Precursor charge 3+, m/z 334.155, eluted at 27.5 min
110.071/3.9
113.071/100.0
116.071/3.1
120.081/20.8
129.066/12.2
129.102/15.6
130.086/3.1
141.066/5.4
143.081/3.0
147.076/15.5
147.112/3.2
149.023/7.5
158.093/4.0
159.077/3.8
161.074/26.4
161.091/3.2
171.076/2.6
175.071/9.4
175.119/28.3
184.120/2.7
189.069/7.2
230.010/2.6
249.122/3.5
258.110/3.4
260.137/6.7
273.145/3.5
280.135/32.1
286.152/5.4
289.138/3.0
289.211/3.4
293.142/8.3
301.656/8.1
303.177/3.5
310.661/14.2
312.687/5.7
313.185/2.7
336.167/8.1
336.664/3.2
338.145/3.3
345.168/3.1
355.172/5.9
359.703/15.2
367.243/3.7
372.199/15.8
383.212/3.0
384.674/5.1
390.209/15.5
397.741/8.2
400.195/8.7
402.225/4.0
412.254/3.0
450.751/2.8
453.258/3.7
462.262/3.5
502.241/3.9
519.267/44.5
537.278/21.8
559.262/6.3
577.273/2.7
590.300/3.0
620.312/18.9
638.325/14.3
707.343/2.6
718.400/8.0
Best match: GMSSTFSQR
P(correct): 0.99
Also possible: none found
PTMs: none | Chemical formula: C40H65N13O15S | Theoretical neutral mass: 999.4444 Da | Matched intensity: 40% | Backbone bonds with an ion: 6 of 8 | Protein: U5 small nuclear ribonucleoprotein TSSC4 (TSSC4, Q9Y5U2)
Identified fragments: 519.267 [y4-18]; 175.119 [y1]; 161.074 [a2]; 537.278 [y4]; 120.081 [Imm-F]; 620.312 [y5-18]; 372.199 [y3-18]; 390.209 [y3]; 638.325 [y5]; 310.661 [y5-18(2+)]; 189.069 [b2]; 260.137 [y4-18(2+)]; 286.152 [y2-17]; 158.093 [y1-17]; 303.177 [y2]; 707.343 [y6-18]

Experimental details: Organism of origin: Homo sapiens. Cleavage enzyme: trypsin. Fragmented using HCD.